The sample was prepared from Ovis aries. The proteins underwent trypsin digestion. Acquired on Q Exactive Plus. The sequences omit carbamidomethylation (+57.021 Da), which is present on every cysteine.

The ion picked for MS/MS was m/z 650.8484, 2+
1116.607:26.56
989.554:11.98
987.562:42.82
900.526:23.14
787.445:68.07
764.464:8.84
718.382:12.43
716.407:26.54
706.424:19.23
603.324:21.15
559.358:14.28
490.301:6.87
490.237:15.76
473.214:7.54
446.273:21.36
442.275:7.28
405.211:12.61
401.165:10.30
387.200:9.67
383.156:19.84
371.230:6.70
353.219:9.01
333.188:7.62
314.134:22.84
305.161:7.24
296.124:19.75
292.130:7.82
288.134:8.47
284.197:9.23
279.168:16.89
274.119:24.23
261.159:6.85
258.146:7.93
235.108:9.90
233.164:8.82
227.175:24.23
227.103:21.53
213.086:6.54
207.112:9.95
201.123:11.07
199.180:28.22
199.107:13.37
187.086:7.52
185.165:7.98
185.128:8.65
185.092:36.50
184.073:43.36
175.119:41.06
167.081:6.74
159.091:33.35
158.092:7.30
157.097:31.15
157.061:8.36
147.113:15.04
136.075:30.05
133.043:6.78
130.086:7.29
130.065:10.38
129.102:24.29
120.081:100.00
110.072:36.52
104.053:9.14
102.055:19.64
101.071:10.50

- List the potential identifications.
  SPESIALIWER, probability 0.99

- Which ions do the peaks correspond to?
  102.055 (Imm-E), 157.097 (a2), 158.092 (y1-NH3), 159.091 (Imm-W), 167.081 (b2-H2O), 175.119 (y1), 185.092 (b2), 296.124 (b3-H2O), 314.134 (b3), 383.156 (b4-H2O), 401.165 (b4), 473.214 (y3-NH3), 490.237 (y3), 603.324 (y4), 716.407 (y5), 787.445 (y6), 900.526 (y7), 987.562 (y8), 1116.607 (y9)

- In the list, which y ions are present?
  y1, y3, y4, y5, y6, y7, y8 and y9.

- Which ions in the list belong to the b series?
  b2, b3 and b4.

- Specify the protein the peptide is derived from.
  Acyl-CoA synthetase short chain family member 1 (ACSS1, A0AC11B6U5), residues 108 to 118; number of other genes with the same peptide: 1.